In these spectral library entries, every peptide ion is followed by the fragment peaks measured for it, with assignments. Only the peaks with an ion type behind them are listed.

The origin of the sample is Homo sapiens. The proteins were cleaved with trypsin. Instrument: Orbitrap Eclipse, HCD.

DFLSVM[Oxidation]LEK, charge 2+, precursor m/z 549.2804
120.081 216 imm F
129.102 104 y1-H2O
201.123 69 int(LS)
235.107 999 a2
263.103 356 b2
536.273 82 y4
635.339 124 y5
658.375 269 y6-CH4SO
722.374 510 y6
771.456 228 y7-CH4SO
835.456 273 y7
ID confidence: 99%

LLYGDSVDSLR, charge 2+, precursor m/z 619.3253
136.075 653 imm Y
175.119 414 y1
199.181 474 a2
227.175 206 b2
473.236 171 y4-NH3
676.357 266 y6
848.403 693 y8
863.397 215 b8
1011.472 999 y9
ID confidence: 99%

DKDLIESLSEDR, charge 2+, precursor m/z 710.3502
175.119 204 y1
226.118 239 b2-H2O
341.145 177 b3-H2O
472.238 206 b4
706.335 375 y6
835.378 999 y7
948.474 432 y8
1061.547 314 y9
1176.576 519 y10
ID confidence: 99%

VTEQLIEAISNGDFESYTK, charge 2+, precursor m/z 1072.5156
120.081 344 imm F
136.075 394 imm Y
201.123 411 b2
359.154 820 int(TEQ)
458.224 727 b4
472.239 729 int(TEQL)
498.255 745 y4
543.309 317 a5
553.295 418 b5-H2O
554.286 291 b5-NH3
571.307 984 b5
627.299 274 y5
684.396 385 b6
774.367 678 y6
884.469 286 b8
946.410 999 y8
1147.488 887 y10
1260.563 430 y11
1331.612 507 y12
1460.645 790 y13
1573.739 470 y14
ID confidence: 90%

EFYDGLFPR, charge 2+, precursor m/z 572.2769
120.081 555 imm F
136.075 999 imm Y
175.119 161 y1
249.123 570 a2
255.145 215 y2-NH3
272.172 375 y2
277.119 93 b2
279.097 109 int(YD)
336.118 132 int(YDG)
419.241 307 y3
532.324 89 y4
589.344 831 y5
686.355 76 y6-H2O
704.371 741 y6
867.430 679 y7
ID confidence: 99%